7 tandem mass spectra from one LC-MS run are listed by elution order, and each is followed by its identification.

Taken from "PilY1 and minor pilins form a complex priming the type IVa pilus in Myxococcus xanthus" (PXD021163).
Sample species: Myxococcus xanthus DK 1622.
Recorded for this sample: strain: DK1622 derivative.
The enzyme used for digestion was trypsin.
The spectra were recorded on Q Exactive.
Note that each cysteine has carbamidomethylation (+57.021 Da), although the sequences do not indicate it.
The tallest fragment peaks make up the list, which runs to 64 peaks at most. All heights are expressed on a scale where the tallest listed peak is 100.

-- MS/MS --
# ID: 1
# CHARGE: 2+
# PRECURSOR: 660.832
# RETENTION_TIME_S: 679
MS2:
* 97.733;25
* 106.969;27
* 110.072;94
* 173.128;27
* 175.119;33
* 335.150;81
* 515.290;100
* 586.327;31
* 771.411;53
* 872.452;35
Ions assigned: 175.12 is y1 | 515.29 is y5 | 586.33 is y6 | 771.41 is y8 | 872.45 is y9 | 173.13 is a2
Rank 1: VTTM[Oxidation]TGQAPAATR - strong
Monoisotopic mass: 1319.6503 Da; Bonds covered: 5 of 12; Organism: Myxococcus xanthus; Order taken from the database: V1-M4, G6-Q7, P9-T12

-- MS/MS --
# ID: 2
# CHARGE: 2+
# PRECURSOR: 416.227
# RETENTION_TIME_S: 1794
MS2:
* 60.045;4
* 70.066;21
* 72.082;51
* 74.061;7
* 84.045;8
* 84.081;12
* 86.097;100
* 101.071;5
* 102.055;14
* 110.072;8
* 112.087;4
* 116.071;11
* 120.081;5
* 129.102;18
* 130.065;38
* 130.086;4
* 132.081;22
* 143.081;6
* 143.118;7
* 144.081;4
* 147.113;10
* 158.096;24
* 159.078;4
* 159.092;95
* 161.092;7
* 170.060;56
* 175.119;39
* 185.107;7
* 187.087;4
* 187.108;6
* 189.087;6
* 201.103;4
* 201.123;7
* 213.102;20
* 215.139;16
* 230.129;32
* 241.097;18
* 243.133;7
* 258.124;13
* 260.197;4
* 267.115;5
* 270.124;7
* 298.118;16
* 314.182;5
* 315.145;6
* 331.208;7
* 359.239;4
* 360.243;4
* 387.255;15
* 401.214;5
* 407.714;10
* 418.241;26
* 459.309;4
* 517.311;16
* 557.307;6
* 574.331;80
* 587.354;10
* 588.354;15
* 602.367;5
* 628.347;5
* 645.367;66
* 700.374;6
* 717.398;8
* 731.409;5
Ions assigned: 175.12 is y1 | 331.21 is y3 | 418.24 is y4 | 517.31 is y5 | 574.33 is y6 | 645.37 is y7 | 258.12 is b2 | 315.15 is b3 | 314.18 is y3-NH3 | 401.21 is y4-NH3 | 557.31 is y6-NH3 | 230.13 is a2 | 407.71 is p-NH3++ | 187.11 is int VS | 60.05 is imm(S) | 72.08 is imm(V) | 112.09 is imm(R-NH3) | 159.09 is imm(W)
Rank 1: WAGVSGVR - very strong
Monoisotopic mass: 830.4399 Da; Bonds covered: 6 of 7; Organism: Myxococcus xanthus; Order taken from the database: G6-V7

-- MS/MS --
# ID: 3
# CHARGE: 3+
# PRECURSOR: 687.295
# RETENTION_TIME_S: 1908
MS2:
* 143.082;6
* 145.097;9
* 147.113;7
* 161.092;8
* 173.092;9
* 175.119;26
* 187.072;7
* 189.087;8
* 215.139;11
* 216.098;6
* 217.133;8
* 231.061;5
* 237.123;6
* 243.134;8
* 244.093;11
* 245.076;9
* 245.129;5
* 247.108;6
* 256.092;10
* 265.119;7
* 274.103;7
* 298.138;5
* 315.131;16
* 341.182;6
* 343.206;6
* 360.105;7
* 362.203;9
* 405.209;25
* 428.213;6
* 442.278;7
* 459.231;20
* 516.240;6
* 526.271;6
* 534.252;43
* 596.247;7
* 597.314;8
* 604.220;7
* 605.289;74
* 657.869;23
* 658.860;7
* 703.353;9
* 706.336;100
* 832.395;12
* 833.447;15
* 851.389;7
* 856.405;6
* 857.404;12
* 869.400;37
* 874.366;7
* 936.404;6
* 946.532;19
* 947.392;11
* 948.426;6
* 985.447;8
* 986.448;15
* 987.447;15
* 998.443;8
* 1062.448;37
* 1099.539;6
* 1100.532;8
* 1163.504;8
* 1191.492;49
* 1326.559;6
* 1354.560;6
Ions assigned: 175.12 is y1 | 405.21 is y3 | 534.25 is y4 | 605.29 is y5 | 706.34 is y6 | 869.40 is y7 | 998.44 is y8 | 936.40 is y15++ | 189.09 is b2 | 459.23 is b4 | 703.35 is b6 | 832.40 is b7 | 1062.45 is b9 | 1191.49 is b10 | 596.25 is b10++ | 1354.56 is b11 | 516.24 is y4-H2O | 851.39 is y7-H2O | 161.09 is a2 | 1163.50 is a10 | 1326.56 is a11 | 145.10 is int TA-CO | 173.09 is int TA | 216.10 is int TN | 217.13 is int PF-CO | 231.06 is int DD | 237.12 is int YT-CO | 245.08 is int ED | 245.13 is int PF | 247.11 is int YT-H2O | 265.12 is int YT | 360.11 is int EDD
Rank 1: STNRPFEDDEYTAETER - strong
Monoisotopic mass: 2058.8767 Da; Bonds covered: 11 of 16; Organism: Myxococcus xanthus; Order taken from the database: S1-T2, N3-R4, P5-F6, T15-E16

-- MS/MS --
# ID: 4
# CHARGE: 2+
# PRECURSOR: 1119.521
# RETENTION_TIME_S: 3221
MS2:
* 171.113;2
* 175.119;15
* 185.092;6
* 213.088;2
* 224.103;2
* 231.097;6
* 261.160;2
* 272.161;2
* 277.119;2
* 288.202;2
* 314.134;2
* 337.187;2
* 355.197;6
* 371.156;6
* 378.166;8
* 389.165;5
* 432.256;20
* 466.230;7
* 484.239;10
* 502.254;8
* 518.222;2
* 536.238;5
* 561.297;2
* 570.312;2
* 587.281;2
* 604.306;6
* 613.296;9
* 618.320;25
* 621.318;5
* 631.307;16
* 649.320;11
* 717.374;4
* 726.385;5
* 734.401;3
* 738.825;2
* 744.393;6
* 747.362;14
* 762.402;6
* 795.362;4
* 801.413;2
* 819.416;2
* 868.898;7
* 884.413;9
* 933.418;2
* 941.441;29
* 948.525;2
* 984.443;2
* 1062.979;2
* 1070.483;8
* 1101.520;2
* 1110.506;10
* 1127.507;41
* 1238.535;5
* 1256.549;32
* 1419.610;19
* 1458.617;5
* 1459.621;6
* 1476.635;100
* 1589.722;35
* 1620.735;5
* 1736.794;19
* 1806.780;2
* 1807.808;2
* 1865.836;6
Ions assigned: 175.12 is y1 | 288.20 is y2 | 432.26 is y4 | 561.30 is y5 | 618.32 is y6 | 747.36 is y7 | 884.41 is y8 | 941.44 is y9 | 1070.48 is y10 | 1127.51 is y11 | 1256.55 is y12 | 1419.61 is y13 | 1476.64 is y14 | 738.83 is y14++ | 1589.72 is y15 | 795.36 is y15++ | 1736.79 is y16 | 868.90 is y16++ | 1865.84 is y17 | 933.42 is y17++ | 1062.98 is y20++ | 171.11 is b2 | 272.16 is b3 | 502.25 is b5 | 649.32 is b6 | 762.40 is b7 | 819.42 is b8 | 1806.78 is b17 | 1238.54 is y12-H2O | 1458.62 is y14-H2O | 1459.62 is y14-NH3 | 355.20 is b4-H2O | 484.24 is b5-H2O | 631.31 is b6-H2O | 744.39 is b7-H2O | 801.41 is b8-H2O | 1110.51 is p-H2O++ | 213.09 is int TE-H2O | 231.10 is int TE | 261.16 is int FL | 277.12 is int EF | 378.17 is int TEF | 389.17 is int GTTE
Rank 1: LGTTEFLGYEGEGHEGEGSIR - very strong
Monoisotopic mass: 2237.0237 Da; Bonds covered: 19 of 20; Organism: Myxococcus xanthus; Order taken from the database: G18-S19

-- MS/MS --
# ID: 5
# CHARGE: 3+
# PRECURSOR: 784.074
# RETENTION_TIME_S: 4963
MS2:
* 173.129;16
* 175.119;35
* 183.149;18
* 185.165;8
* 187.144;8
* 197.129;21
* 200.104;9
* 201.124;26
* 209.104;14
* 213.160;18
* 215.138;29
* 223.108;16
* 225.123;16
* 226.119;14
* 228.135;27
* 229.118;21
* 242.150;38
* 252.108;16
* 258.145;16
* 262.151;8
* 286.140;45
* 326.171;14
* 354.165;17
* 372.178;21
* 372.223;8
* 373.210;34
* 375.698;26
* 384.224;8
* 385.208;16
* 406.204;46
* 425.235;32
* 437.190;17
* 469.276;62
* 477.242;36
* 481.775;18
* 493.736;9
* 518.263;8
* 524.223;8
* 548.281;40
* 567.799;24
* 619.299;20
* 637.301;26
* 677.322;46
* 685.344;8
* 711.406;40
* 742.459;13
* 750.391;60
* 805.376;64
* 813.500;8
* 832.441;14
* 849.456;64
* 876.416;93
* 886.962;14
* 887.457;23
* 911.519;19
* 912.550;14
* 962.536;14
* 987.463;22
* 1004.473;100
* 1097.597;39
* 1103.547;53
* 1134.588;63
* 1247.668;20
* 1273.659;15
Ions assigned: 175.12 is y1 | 262.15 is y2 | 406.20 is y4 | 477.24 is y5 | 548.28 is y6 | 677.32 is y7 | 805.38 is y8 | 876.42 is y9 | 1004.47 is y10 | 1103.55 is y11 | 1273.66 is y13 | 252.11 is b2 | 437.19 is b4 | 524.22 is b5 | 637.30 is b6 | 750.39 is b7 | 375.70 is b7++ | 849.46 is b8 | 425.24 is b8++ | 962.54 is b9 | 481.78 is b9++ | 1134.59 is b11 | 567.80 is b11++ | 1247.67 is b12 | 987.46 is y10-NH3 | 493.74 is y10-H2O++ | 619.30 is b6-H2O | 832.44 is b8-NH3 | 173.13 is int SI-CO | 185.17 is int LV-CO | 200.10 is int QA | 201.12 is int SI | 213.16 is int LV | 228.14 is int VQ | 229.12 is int LD | 286.14 is int LDG | 385.21 is int VLDG
Rank 1: NHNASILVLDGLVQAQEAAGSSR - very strong
Monoisotopic mass: 2349.2037 Da; Bonds covered: 19 of 22; Organism: Myxococcus xanthus; Order taken from the database: N1-H2, N3-A4, G20-S21
Probably mixed in: EIEVWSLPGAIPEK/2 at m/z 784.42, with 372.18 is b3 | 373.21 is y3 | 711.41 is y7 | 911.52 is y9 | 1097.60 is y10

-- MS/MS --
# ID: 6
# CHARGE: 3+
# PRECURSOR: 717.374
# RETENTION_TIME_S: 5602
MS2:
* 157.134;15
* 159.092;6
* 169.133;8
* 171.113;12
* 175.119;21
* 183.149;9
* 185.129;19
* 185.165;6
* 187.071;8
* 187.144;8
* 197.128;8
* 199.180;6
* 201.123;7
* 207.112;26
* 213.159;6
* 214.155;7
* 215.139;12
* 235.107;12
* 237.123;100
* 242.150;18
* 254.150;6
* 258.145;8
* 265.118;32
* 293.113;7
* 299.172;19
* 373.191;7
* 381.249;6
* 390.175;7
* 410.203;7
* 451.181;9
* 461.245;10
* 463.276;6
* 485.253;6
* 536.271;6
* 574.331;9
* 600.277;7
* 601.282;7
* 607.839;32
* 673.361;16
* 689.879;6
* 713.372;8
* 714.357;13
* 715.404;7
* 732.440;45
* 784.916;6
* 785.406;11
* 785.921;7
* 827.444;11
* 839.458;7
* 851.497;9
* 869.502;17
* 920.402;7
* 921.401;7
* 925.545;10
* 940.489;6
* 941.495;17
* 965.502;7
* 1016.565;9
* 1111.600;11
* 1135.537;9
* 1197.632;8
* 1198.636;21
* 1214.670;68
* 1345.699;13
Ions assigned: 175.12 is y1 | 732.44 is y6 | 869.50 is y7 | 1016.57 is y8 | 1214.67 is y10 | 607.84 is y10++ | 1345.70 is y11 | 673.36 is y11++ | 265.12 is b2 | 451.18 is b4 | 1197.63 is y10-NH3 | 784.92 is y13-H2O++ | 237.12 is a2 | 171.11 is int GI | 187.07 is int EG | 207.11 is int AY-CO | 214.16 is int IQ-CO | 235.11 is int AY | 242.15 is int IQ | 293.11 is int YE | 299.17 is int GIQ | 373.19 is int QLM
Rank 1: TYEGIQLMPTFHPAYLLR - strong
Monoisotopic mass: 2149.1030 Da; Bonds covered: 8 of 17; Organism: Myxococcus xanthus; Order taken from the database: T1-Y2, E3-G4, I5-L7, P9-T10, P13-L17

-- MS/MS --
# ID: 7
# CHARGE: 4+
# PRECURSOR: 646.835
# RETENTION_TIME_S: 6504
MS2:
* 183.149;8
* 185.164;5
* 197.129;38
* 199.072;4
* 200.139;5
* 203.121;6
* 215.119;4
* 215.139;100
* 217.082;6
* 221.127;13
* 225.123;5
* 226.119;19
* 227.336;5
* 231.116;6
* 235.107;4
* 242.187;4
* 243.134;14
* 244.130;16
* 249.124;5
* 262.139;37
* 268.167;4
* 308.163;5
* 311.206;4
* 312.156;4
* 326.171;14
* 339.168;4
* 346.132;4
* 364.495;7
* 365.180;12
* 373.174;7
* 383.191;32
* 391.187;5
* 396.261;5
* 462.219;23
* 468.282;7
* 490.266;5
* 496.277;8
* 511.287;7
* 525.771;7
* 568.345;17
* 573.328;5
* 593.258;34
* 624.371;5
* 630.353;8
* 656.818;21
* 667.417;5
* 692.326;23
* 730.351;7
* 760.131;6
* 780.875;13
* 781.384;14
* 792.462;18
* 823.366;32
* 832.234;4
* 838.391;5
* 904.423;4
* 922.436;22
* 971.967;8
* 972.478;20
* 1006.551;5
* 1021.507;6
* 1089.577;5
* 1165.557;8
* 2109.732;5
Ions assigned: 262.14 is y2 | 391.19 is y3 | 462.22 is y4 | 593.26 is y5 | 692.33 is y6 | 823.37 is y7 | 922.44 is y8 | 525.77 is y9++ | 1165.56 is y10 | 656.82 is y11++ | 730.35 is y12++ | 780.88 is y13++ | 838.39 is y14++ | 971.97 is y17++ | 243.13 is b2 | 244.13 is y2-H2O | 373.17 is y3-H2O | 904.42 is y8-H2O | 225.12 is b2-H2O | 326.17 is b3-H2O | 383.19 is b4-H2O | 496.28 is b5-H2O | 624.37 is b6-H2O | 792.46 is b8-H2O | 1006.55 is b10-H2O | 215.14 is a2 | 199.07 is int DT-H2O | 203.12 is int VM-CO | 217.08 is int DT | 221.13 is int TF-CO | 231.12 is int VM | 242.19 is int LK | 249.12 is int TF | 268.17 is int PAV | 396.26 is int GLKP | 490.27 is int FDKV
Rank 1: EITGLKPAVDTFFDKVMVMAEDK - strong
Monoisotopic mass: 2583.2964 Da; Bonds covered: 15 of 22; Organism: Myxococcus xanthus; Order taken from the database: E1-I2, T3-K6, P7-V9, D22-K23